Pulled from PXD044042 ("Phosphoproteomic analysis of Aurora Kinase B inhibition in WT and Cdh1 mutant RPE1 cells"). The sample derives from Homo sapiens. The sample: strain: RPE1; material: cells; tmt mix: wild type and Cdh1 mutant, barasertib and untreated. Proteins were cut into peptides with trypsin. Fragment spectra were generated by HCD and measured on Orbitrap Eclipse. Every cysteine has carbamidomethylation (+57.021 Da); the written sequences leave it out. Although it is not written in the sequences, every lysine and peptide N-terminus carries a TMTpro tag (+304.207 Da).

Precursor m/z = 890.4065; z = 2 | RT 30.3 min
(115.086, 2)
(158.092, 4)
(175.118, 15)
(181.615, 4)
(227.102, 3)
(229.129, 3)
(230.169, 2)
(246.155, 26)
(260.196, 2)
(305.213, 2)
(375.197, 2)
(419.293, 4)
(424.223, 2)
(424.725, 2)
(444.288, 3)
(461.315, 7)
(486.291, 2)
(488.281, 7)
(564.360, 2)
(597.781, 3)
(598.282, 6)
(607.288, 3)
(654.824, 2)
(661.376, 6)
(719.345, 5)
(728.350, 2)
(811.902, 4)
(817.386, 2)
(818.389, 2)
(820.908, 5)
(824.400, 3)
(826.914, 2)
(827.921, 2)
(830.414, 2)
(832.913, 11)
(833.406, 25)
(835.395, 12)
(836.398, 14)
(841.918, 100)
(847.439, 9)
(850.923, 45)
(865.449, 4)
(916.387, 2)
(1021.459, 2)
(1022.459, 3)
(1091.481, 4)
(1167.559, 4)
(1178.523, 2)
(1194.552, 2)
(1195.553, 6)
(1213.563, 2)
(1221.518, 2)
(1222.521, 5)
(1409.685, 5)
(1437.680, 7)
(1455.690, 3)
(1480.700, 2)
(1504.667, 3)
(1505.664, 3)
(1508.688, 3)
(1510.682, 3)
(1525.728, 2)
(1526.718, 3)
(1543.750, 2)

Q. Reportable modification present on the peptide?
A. Yes. Modification entry: phosphorylation on S3.

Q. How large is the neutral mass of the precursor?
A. The m/z less the proton mass (1.00728), all multiplied by 2, is 1778.798 Da.

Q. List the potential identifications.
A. RMS(+79.97)ADMSEIEAR, 0.99

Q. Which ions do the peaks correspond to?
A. 246.155 = y2, 175.118 = y1, 835.395 = y7, 847.439 = b5-98, 488.281 = y4, 461.315 = b1, 661.376 = b3-98, 158.092 = y1-17, 229.129 = y2-17, 597.781 = b8-98^2+, 564.360 = a2, 1194.552 = b8-98, 1021.459 = y9, 817.386 = y7-18, 375.197 = y3, 1221.518 = y11-98, 305.213 = intact tag

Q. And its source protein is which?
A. Mitogen-activated protein kinase kinase kinase 7 (MAP3K7, O43318), residues 387 to 398.